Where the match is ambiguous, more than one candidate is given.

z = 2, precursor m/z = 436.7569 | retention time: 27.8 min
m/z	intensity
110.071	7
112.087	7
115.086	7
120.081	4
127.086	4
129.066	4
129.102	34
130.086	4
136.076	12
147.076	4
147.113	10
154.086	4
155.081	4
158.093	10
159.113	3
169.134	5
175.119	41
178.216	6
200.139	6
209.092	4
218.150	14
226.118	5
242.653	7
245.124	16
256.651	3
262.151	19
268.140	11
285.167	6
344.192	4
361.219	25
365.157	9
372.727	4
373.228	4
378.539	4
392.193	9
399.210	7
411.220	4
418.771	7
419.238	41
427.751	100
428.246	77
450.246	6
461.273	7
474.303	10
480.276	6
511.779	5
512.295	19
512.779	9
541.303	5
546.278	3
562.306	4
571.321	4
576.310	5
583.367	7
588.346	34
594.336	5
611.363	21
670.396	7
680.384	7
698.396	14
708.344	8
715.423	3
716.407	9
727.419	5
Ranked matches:
- QRNIVSR (0.90)
Modifications: none | Calculated monoisotopic mass: 871.4988 Da | Precursor neutral mass: 871.499 Da | Stretches of unproven order: none
Peak identities:
112.09 → immonium R-NH3
158.09 → y1-NH3+
175.12 → y1+
245.12 → y2-NH3+
256.65 → b4++
262.15 → y2+
268.14 → b2-NH3+
285.17 → b2+
344.19 → y3-NH3+
361.22 → y3+
372.73 → y6++
399.21 → b3+
427.75 → prec-H2O++
428.25 → prec-NH3++
474.30 → y4+
512.30 → b4+
571.32 → y5-NH3+
583.37 → a5+
588.35 → y5+
594.34 → b5-NH3+
611.36 → b5+
670.40 → a6+
680.38 → b6-H2O+
698.40 → b6+
727.42 → y6-NH3+

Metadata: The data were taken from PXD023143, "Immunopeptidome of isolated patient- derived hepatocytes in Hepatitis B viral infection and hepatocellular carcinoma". Material from Homo sapiens was analysed. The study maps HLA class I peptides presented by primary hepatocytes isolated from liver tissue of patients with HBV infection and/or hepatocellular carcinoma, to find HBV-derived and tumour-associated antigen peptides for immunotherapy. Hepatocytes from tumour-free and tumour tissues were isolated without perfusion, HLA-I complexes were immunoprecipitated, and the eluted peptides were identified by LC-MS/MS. No digest: the peptides were measured without adding a protease. Fragmentation was carried out by HCD, with Orbitrap Fusion Lumos as the instrument.